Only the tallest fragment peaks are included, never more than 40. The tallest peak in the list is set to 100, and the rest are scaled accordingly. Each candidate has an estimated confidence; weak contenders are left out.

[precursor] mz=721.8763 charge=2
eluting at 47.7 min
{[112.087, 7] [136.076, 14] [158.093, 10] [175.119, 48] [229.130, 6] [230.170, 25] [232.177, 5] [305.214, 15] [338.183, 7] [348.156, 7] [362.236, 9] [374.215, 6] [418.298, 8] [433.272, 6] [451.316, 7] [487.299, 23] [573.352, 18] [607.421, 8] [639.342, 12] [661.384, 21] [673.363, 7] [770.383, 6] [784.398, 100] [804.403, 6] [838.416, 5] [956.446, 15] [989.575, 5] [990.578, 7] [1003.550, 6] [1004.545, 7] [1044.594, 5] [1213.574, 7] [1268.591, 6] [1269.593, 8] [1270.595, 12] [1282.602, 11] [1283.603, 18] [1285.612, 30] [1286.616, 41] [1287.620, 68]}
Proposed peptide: (+304.21)-GYNMGELGAAR - 99%
Elemental formula: C55[13C]7H100N16[15N]2O19S; Bonds covered: 6 of 10; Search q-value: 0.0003; Order taken from the database: Y2-N3, G5-E6, G8-A10
Labelled peaks:
175.119,y1+
374.215,y4+
487.299,y5+
673.363,y7+
804.403,y8+
362.236,b1+
639.342,b3+
770.383,b4+
956.446,b6+
158.093,y1-NH3+
229.130,y2-NH3+
112.087,imm. R-NH3
136.076,imm. Y
305.214,whole tag

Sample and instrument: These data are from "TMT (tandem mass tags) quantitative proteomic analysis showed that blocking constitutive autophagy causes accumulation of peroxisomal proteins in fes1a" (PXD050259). The sample was taken from Arabidopsis thaliana. Sample details: material: seedlings; medium: MS solid medium. For digestion, trypsin was used. MS instrument: Q Exactive HF | fragmentation: HCD.